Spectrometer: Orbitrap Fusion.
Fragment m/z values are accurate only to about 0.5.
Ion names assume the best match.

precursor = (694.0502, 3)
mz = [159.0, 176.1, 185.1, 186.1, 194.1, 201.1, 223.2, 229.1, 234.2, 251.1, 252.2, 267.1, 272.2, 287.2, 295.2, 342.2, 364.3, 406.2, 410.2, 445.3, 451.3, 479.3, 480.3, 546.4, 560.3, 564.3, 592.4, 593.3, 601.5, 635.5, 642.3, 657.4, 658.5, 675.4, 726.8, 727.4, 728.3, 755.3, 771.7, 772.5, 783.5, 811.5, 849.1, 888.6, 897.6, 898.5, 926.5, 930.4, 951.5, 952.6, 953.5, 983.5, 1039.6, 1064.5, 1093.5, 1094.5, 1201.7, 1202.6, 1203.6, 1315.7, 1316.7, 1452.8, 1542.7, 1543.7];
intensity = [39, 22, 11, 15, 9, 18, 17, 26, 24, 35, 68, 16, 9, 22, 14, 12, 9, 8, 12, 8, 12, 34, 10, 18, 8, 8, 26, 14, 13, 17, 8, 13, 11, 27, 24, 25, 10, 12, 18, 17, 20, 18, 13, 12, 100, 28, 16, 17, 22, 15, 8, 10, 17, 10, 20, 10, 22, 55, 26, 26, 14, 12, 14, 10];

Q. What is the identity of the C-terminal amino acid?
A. Lysine, K.

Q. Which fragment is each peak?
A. 252.2 = y2 +PK[+8.0142] | 445.3 = y4 +GK[+8.0142] | 223.2 = y4^2+ | 546.4 = y5 +T | 675.4 = y6 +E | 811.5 = y7 +K[+8.0142] | 406.2 = y7^2+ | 926.5 = y8 +D | 1039.6 = y9 +L | 1202.6 = y10 +Y | 1315.7 = y11 +I | 1452.8 = y12 +H | 783.5 = y13^2+ +I | 849.1 = y14^2+ +M | 897.6 = y15^2+ +P | 159.0 = b2 +TG | 287.2 = b3 +Q | 635.5 = b11^2+ | 234.2 = y2-18 | 657.4 = y6-18 | 888.6 = y15-18^2+ | 479.3 = y12-18^3+ or y12-17^3+ | 1203.6 = y10 isotope | 1316.7 = y11 isotope

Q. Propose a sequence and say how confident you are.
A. {"TGQPMIHIYLDK[+8.0142]ETGK[+8.0142]PK[+8.0142]": 0.99}